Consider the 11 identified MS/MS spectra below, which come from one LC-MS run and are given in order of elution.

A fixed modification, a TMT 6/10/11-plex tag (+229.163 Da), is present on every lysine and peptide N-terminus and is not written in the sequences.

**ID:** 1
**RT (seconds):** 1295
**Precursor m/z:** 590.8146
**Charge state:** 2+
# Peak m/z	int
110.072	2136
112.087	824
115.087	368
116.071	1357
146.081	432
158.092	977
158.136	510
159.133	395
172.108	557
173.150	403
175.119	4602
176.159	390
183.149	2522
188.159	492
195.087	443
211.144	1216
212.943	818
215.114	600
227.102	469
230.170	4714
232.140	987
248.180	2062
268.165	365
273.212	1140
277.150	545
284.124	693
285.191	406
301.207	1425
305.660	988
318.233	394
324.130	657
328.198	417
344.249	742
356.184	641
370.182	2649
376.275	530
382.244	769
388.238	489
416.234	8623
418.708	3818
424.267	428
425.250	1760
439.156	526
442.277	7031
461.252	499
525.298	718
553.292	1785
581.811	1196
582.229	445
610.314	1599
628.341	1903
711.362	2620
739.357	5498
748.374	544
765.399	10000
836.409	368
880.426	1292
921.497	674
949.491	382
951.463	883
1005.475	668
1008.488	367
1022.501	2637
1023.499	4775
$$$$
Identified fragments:
110.072	Imm-H
112.087	Imm-R-NH3
158.092	y1-NH3
175.119	y1
183.149	internal-PI-CO
195.087	internal-HG
211.144	internal-PI
215.114	y2-NH3
227.102	internal-EP
230.170	cleaved tag
232.140	y2
268.165	internal-PIG
273.212	a1
284.124	internal-GEP
301.207	b1
305.660	b4++
324.130	internal-HGE
328.198	y3-NH3
370.182	b5++
388.238	a2
416.234	b2
418.708	b6++
424.267	y4-H2O
425.250	y4-NH3
439.156	internal-DHGE
442.277	y4
525.298	a3
553.292	b3
581.811	precursor-H2O++
610.314	b4
628.341	y6
711.362	a5
739.357	b5
748.374	y7-NH3
765.399	y7
836.409	b6
880.426	y8
921.497	a7
949.491	b7
Ranking:
  ADHGEPIGR	99%
PTMs: only the fixed ones | Bonds covered: 8 of 8 | From protein: Heat shock protein HSP 90-beta (HSP90AB1, Q9GKX8) | Residues: 169-177 | Neutral mass: 1179.615 Da | Order taken from the database: none

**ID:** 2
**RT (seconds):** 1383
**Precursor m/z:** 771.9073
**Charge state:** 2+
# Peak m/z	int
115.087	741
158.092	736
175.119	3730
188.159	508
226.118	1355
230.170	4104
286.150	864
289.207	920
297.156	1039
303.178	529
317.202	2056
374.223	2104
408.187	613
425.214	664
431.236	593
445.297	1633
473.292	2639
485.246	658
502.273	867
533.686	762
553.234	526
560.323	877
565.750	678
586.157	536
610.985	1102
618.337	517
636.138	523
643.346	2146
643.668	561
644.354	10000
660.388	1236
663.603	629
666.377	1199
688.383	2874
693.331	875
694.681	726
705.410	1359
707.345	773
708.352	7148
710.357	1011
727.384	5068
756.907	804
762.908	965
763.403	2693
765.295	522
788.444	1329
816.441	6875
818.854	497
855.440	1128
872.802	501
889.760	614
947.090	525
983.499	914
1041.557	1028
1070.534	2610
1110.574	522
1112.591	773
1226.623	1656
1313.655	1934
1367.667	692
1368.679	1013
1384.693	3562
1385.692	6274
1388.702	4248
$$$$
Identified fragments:
158.092	y1-NH3
175.119	y1
226.118	internal-QP
230.170	cleaved tag
286.150	y2-NH3
289.207	a1
297.156	internal-PQA
303.178	y2
317.202	b1
374.223	b2
425.214	internal-QPQA
431.236	y3
445.297	a3
473.292	b3
485.246	y4-NH3
502.273	y4
560.323	b4
660.388	a5
688.383	b5
710.357	y6-NH3
727.384	y6
762.908	precursor-H2O++
763.403	precursor-NH3++
788.444	a6
816.441	b6
855.440	y7
983.499	y8
1041.557	b8
1070.534	y9
1112.591	b9
1226.623	y11
Ranking:
  SGVSQQPQAQQR	99%
PTMs: only the fixed ones | Bonds covered: 10 of 11 | From protein: Sorbin and SH3 domain containing 1 (SORBS1, F7E2J6) | Residues: 1435-1446 | Neutral mass: 1541.800 Da | Order taken from the database: P7-Q8

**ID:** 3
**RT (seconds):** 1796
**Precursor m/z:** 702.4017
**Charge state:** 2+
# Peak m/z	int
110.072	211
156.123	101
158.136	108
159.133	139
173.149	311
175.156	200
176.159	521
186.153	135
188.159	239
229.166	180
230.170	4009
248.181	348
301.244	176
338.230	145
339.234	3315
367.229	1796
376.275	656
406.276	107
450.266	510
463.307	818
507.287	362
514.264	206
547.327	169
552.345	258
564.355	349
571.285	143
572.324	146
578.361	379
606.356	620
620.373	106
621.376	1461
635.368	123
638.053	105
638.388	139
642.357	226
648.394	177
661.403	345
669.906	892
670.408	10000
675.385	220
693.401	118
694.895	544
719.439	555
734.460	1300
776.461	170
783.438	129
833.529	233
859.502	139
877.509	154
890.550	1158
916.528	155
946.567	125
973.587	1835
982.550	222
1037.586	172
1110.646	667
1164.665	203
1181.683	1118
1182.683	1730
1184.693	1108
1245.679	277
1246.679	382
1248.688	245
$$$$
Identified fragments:
110.072	Imm-H
230.170	cleaved tag
339.234	a1
367.229	b1
376.275	y1
450.266	b2-CH4SO
463.307	y2
507.287	b3-CH4SO
514.264	b2
547.327	y3-NH3
564.355	y3
571.285	b3
606.356	b4-CH4SO
621.376	y4
670.408	precursor-CH4SO++
693.401	precursor-H2O++
719.439	b5-CH4SO
734.460	y5
776.461	b6-CH4SO
783.438	b5
833.529	y6
877.509	b7-CH4SO
890.550	y7
973.587	y8-CH4SO
1037.586	y8
Ranking:
  HM[Oxidation]GVLGTSK	99%
PTMs: oxidation on M2 | Bonds covered: 8 of 8 | From protein: Phosphorylase b kinase regulatory subunit (PHKA1, A0A3Q2IC82) | Residues: 501-509 | Neutral mass: 1402.789 Da | Order taken from the database: none

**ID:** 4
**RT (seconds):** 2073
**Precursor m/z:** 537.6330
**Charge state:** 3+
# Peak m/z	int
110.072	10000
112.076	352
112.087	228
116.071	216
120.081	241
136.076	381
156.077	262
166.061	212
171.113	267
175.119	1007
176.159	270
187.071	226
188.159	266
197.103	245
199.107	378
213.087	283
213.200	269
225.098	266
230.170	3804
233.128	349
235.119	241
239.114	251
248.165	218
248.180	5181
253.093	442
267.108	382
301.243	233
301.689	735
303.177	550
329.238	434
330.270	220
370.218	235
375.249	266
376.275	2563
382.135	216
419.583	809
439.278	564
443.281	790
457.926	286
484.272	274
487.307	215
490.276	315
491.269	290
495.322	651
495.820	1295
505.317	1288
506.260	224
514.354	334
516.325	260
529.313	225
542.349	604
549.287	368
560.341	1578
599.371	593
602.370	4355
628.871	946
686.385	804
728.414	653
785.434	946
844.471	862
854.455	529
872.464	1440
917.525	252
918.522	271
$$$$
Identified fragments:
110.072	Imm-H
187.071	internal-GE
197.103	internal-SH-CO
225.098	internal-SH
230.170	cleaved tag
235.119	internal-HP
301.243	a1
301.689	y3++
329.238	b1
370.218	y4++
376.275	y1
443.281	b2
487.307	y2-H2O
505.317	y2
514.354	a3
542.349	b3
599.371	b4
602.370	y3
728.414	b5
785.434	b6
844.471	a7
854.455	b7-H2O
872.464	b7
Ranking:
  VNVGEGSHPEK	99%
PTMs: only the fixed ones | Bonds covered: 10 of 10 | From protein: Filamin C (FLNC, A0A3Q2HZB0) | Residues: 954-964 | Neutral mass: 1609.877 Da | Order taken from the database: none

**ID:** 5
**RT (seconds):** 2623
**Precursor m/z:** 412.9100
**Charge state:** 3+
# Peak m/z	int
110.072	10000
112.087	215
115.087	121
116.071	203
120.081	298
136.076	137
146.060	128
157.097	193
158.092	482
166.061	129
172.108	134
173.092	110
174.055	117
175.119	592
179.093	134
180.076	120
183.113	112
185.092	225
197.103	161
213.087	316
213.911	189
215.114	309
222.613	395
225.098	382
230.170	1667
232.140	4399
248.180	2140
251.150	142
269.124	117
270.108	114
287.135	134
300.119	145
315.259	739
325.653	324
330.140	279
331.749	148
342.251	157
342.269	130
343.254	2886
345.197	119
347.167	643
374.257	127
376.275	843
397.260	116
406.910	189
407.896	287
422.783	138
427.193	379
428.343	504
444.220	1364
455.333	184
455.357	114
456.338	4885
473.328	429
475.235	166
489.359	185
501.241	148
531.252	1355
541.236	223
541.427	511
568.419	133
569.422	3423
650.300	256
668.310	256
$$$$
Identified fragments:
110.072	Imm-H
112.087	Imm-R-NH3
157.097	internal-SP-CO
158.092	y1-NH3
175.119	y1
185.092	internal-SP
197.103	internal-HS-CO
213.087	internal-PD
215.114	y2-NH3
222.613	y4++
225.098	internal-HS
230.170	cleaved tag
232.140	y2
251.150	internal-LH
270.108	internal-PDG
300.119	internal-SPD
315.259	a1
325.653	y6-H2O++
330.140	y3-NH3
343.254	b1
347.167	y3
397.260	b5++
406.910	precursor-H2O+++
427.193	y4-NH3
428.343	a2
444.220	y4
456.338	b2
531.252	y5
541.427	a3
569.422	b3
650.300	y6-H2O
668.310	y6
Ranking:
  LLLHSPDGR	99%
PTMs: only the fixed ones | Bonds covered: 8 of 8 | From protein: Sarcalumenin (SRL, F6WRB4) | Residues: 67-75 | Neutral mass: 1235.708 Da | Order taken from the database: none

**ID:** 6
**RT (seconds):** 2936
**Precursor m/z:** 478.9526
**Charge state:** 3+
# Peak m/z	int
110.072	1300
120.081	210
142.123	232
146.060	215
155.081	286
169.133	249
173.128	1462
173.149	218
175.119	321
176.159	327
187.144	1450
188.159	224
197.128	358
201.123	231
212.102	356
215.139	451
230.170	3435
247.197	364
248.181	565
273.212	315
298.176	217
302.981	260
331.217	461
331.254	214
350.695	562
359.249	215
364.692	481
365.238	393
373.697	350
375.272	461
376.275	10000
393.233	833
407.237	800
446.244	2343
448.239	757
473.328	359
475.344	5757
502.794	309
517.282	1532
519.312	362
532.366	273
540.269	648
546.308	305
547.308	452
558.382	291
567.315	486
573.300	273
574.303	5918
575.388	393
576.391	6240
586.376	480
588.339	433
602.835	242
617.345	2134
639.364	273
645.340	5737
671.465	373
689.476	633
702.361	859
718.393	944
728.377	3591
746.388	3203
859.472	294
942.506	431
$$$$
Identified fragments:
173.128	internal-TV-CO
187.144	internal-TL-CO
197.128	internal-TL-H2O
201.123	internal-TV
215.139	internal-TL
230.170	cleaved tag
331.217	b1
359.249	y1-NH3
376.275	y1
446.244	b2
475.344	y2
517.282	b3
546.308	a4
558.382	y3-H2O
574.303	b4
576.391	y3
617.345	a5
645.340	b5
671.465	y4-H2O
689.476	y4
718.393	a6
728.377	b6-H2O
746.388	b6
859.472	b7
942.506	b8-H2O
Ranking:
  TDAGATLTVK	99%
PTMs: only the fixed ones | Bonds covered: 9 of 9 | Neutral mass: 1433.836 Da | Order taken from the database: none

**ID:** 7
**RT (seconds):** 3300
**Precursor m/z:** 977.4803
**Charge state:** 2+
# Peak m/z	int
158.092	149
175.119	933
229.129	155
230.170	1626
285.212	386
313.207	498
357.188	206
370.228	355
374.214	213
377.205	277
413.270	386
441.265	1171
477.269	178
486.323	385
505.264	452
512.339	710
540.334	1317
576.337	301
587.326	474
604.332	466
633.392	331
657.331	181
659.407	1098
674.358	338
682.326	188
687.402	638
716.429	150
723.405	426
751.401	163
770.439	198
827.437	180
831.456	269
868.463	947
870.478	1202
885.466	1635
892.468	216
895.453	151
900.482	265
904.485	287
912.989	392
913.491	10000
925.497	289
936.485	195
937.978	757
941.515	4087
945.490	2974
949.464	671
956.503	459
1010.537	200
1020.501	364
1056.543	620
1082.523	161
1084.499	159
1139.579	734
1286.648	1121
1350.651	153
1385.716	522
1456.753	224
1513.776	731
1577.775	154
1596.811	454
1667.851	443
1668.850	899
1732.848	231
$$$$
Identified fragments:
158.092	y1-NH3
175.119	y1
229.129	y2-NH3
230.170	cleaved tag
357.188	y4-NH3
370.228	b2-CH4SO
374.214	y4
377.205	b1
441.265	b3-CH4SO
477.269	a3
505.264	b3
540.334	b4-CH4SO
576.337	a4
587.326	y7
604.332	b4
657.331	y8-NH3
674.358	y8
687.402	b5-CH4SO
723.405	a5
751.401	b5
870.478	y10
941.515	y11
945.490	precursor-CH4SO++
949.464	b7-CH4SO
1020.501	b8-CH4SO
1056.543	y12
1084.499	b8
1139.579	y13-CH4SO
1286.648	y14-CH4SO
1350.651	y14
1385.716	y15-CH4SO
1456.753	y16-CH4SO
1513.776	y17-CH4SO
1577.775	y17
Ranking:
  M[Oxidation]GAVFM[Oxidation]DAPVSGGVGAAR	99%
PTMs: oxidation on M1 and oxidation on M6 | Bonds covered: 11 of 17 | From protein: 3-hydroxyisobutyrate dehydrogenase (HIBADH, F6XXT9) | Residues: 232-249 | Neutral mass: 1952.946 Da | Order taken from the database: G2-A3, P9-V10, G12-V14, G15-A17

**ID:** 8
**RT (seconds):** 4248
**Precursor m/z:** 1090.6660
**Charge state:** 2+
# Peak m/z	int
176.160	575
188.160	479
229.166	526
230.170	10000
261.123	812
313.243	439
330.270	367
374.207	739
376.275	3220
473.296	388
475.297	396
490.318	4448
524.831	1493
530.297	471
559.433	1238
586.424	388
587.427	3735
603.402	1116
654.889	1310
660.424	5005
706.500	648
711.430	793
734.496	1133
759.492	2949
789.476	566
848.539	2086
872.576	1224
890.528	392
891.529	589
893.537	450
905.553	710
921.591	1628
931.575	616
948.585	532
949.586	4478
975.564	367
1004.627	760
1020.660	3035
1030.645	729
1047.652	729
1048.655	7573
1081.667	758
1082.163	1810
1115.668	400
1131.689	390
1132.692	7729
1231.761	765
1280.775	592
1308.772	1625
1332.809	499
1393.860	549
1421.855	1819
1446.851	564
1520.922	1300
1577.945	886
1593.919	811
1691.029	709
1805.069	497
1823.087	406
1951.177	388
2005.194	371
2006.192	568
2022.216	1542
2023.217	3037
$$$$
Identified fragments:
230.170	cleaved tag
261.123	internal-PY
374.207	internal-PYI
376.275	y1
473.296	y2-NH3
490.318	y2
530.297	internal-PYIVG
559.433	a1
587.427	b1
603.402	y3
654.889	b7++
660.424	y4
706.500	a2
711.430	b8++
734.496	b2
759.492	y5
789.476	b10++
848.539	b3
872.576	y6
921.591	a4
931.575	b4-H2O
949.586	b4
1020.660	a5
1030.645	b5-H2O
1048.655	b5
1081.667	precursor-H2O++
1082.163	precursor-NH3++
1115.668	y8-NH3
1132.692	y8
1231.761	y9
1280.775	a7
1308.772	b7
1332.809	y10
1393.860	a8
1421.855	b8
1446.851	y11
1520.922	b9
1577.945	b10
1593.919	y12
1691.029	b11
1805.069	b12
Ranking:
  KFNTVPYIVGINK	99%
PTMs: only the fixed ones | Bonds covered: 11 of 12 | From protein: Carboxylic ester hydrolase (LOC100051065, A0A3Q2LAR7) | Residues: 339-351 | Neutral mass: 2179.317 Da | Order taken from the database: P6-Y7

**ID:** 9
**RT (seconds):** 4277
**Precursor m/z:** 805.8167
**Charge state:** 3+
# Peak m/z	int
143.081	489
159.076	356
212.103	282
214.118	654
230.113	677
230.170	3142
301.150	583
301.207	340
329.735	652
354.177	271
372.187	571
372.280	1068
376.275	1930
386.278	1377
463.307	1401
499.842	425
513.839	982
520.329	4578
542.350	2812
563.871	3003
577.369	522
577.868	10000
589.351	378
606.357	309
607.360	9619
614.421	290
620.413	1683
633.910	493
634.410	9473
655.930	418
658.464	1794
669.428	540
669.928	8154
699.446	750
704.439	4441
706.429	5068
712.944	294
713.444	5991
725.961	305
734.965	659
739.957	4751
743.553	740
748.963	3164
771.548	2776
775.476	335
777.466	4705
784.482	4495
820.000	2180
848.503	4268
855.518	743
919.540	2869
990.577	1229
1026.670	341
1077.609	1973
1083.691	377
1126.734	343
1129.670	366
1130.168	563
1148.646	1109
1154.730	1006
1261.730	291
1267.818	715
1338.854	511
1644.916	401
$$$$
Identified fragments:
143.081	internal-AA
159.076	internal-GT
212.103	internal-TGA-H2O
214.118	internal-AAA
230.113	internal-TGA
230.170	cleaved tag
301.150	internal-ASAA
301.207	b1
329.735	b2++
376.275	y1
386.278	b3++
463.307	y2
513.839	b6++
520.329	y3
542.350	b7++
577.868	b8++
589.351	y4-H2O
607.360	y4
634.410	b9++
658.464	b2
669.928	b10++
704.439	b11-H2O++
706.429	y5
713.444	b11++
739.957	b12-H2O++
743.553	a3
748.963	b12++
771.548	b3
775.476	b13-H2O++
777.466	y6
784.482	b13++
820.000	b14++
848.503	y7
855.518	b15++
919.540	y8
990.577	y9
1026.670	b6
1077.609	y10
1083.691	b7
1126.734	a8
1148.646	y11
1154.730	b8
1261.730	y12
1267.818	b9
1338.854	b10
1644.916	y17
Ranking:
  AKIPGTGALASAAAAVSGSK	99%
PTMs: only the fixed ones | Bonds covered: 17 of 19 | From protein: Reticulon (RTN2, F6UMT3) | Residues: 519-538 | Neutral mass: 2414.428 Da | Order taken from the database: P4-T6

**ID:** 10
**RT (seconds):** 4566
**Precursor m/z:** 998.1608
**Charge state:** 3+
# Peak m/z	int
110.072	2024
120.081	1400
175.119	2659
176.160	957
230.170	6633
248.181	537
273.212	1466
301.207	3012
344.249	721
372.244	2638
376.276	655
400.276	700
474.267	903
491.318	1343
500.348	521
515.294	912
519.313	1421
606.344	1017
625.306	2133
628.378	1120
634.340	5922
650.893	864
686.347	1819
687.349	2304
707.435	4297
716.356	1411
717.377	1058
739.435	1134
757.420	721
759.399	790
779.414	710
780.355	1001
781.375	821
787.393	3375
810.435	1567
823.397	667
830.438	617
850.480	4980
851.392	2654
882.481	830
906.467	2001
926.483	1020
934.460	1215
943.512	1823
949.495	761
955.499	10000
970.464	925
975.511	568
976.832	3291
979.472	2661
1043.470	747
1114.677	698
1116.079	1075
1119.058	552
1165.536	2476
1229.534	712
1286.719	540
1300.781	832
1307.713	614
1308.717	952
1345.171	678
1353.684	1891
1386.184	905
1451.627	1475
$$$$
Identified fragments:
120.081	Imm-F
175.119	y1
230.170	cleaved tag
273.212	a1
301.207	b1
344.249	a2
372.244	b2
491.318	a3
515.294	y5-CH4SO
519.313	b3
606.344	a4
628.378	y6-CH4SO
634.340	b4
707.435	y11-CH4SO++
717.377	b5-CH4SO
739.435	y11++
757.420	y7-CH4SO
781.375	b5
850.480	y15-CH4SO++
882.481	y15++
943.512	y17-CH4SO++
975.511	y17++
976.832	precursor-CH4SO+++
979.472	b7-CH4SO
1043.470	b7
1114.677	y8-CH4SO
1165.536	b9-CH4SO
1229.534	b9
1300.781	y10-CH4SO
1451.627	b13-CH4SO
Ranking:
  AAFDM[Oxidation]FDADGGGDISVKELGTVM[Oxidation]R	90%
PTMs: oxidation on M5 and oxidation on M23 | Bonds covered: 9 of 23 | Neutral mass: 2991.461 Da | Order taken from the database: F6-D7, A8-D9, G10-D13, I14-M23

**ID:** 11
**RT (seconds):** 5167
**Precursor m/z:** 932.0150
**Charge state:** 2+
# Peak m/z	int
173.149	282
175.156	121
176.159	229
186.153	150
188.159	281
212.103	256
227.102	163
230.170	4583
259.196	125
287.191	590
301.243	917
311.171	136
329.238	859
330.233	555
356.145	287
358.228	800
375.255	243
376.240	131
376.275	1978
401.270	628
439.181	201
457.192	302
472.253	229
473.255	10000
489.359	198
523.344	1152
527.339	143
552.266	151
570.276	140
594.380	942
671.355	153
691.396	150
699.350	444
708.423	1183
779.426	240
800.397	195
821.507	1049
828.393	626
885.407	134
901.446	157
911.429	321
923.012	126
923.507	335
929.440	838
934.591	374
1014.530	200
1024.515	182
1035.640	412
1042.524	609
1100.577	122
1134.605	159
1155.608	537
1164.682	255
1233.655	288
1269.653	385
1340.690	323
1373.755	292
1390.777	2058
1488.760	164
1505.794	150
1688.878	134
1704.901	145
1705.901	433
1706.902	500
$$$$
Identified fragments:
227.102	internal-PE
230.170	cleaved tag
259.196	a1
287.191	b1
330.233	a2
356.145	internal-PEE
358.228	b2
376.275	y1
457.192	internal-PEET
473.255	b3
523.344	y2
570.276	internal-PEETI
594.380	y3
671.355	a5
691.396	y4-NH3
699.350	b5
708.423	y4
800.397	a6
821.507	y5
828.393	b6
901.446	a7
911.429	b7-H2O
923.012	precursor-H2O++
923.507	precursor-NH3++
929.440	b7
934.591	y6
1014.530	a8
1024.515	b8-H2O
1035.640	y7
1042.524	b8
1155.608	b9
1164.682	y8
1269.653	b10
1340.690	b11
1373.755	y10-NH3
1390.777	y10
1505.794	y11
Ranking:
  GADPEETILNAFK	99%
PTMs: only the fixed ones | Bonds covered: 11 of 12 | From protein: Myosin light chain 2 (MYL2, A0A3Q2HCS5) | Residues: 77-89 | Neutral mass: 1862.015 Da | Order taken from the database: P4-E5

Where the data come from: Organism(s): Equus caballus. Conditions of this sample: strain: Warmblood; material: gluteus medius muscle; mixed groups: myofibrillar myopathy and control horses in one TMT10 set; extract: RIPA buffer protein extract, tryptic peptides. Proteolysis: trypsin. Instrument | Q Exactive HF.